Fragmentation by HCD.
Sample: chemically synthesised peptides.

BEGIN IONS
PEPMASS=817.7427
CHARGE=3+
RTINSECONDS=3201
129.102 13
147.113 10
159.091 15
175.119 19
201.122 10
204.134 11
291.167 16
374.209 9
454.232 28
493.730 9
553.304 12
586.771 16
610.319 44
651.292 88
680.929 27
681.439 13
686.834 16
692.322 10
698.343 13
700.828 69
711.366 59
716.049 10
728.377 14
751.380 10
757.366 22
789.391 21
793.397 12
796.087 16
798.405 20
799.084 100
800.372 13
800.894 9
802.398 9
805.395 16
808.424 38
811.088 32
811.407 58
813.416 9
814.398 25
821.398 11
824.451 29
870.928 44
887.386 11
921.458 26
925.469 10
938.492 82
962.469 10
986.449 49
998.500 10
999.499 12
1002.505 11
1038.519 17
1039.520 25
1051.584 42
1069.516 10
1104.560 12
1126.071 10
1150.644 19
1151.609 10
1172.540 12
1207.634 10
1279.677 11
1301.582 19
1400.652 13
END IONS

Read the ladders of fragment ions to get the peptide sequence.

Precursor at m/z 817.7427 and 3+, hence neutral mass 2450.206 Da.

y ladder as read from the C-terminus, with water plus a proton (19.018) as the base:
y1 147.113: +128.095 = K
y2 204.134: +57.021 = G
y3 291.167: +87.033 = S
y4 454.232: +163.065 = Y
y5 553.304: +99.072 = V
y6 610.319: +57.015 = G
y7 711.366: +101.047 = T
y8 824.451: +113.085 = L/I
y9 938.492: +114.041 = N
y10 1051.584: +113.092 = L/I
y11 1150.644: +99.060 = V
y12 1279.677: +129.033 = E
What remains between the final y ion and the whole peptide (MH+)? 1171.54 = a gap of unknown composition

The b ions, taken from the N-terminus, build up from a proton (1.007):
b(n) 887.386: +886.379 = a gap of unknown composition
b(n) 986.449: +99.063 = V
b(n) 1172.540: +186.091 = W
b(n) 1301.582: +129.042 = E
b(n) 1400.652: +99.070 = V

So far the sequence reads <886.379>VWEVLNLTGVYSGK, with masses in place of the unread parts. Leu and Ile weigh the same, so both are written L.

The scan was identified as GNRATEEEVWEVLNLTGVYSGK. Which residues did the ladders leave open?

Gap 886.379 -> GNRATEEE (886.378)
Total: 2450.208 Da calculated, 2450.206 Da from the precursor.

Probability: 99%
Identified fragments:
mz,ion
129.102,y1-H2O
147.113,y1
159.091,imm(W)
204.134,y2
291.167,y3
454.232,y4
493.730,b9 2+
553.304,y5
586.771,b10 2+
610.319,y6
651.292,b11 2+
692.322,b12-NH3 2+
700.828,b12 2+
711.366,y7
757.366,b13 2+
805.395,b14-H2O 2+
814.398,b14 2+
824.451,y8
870.928,b15 2+
887.386,b8
921.458,b16 2+
938.492,y9
986.449,b9
999.499,b18 2+
1051.584,y10
1150.644,y11
1172.540,b10
1279.677,y12
1301.582,b11
1400.652,b12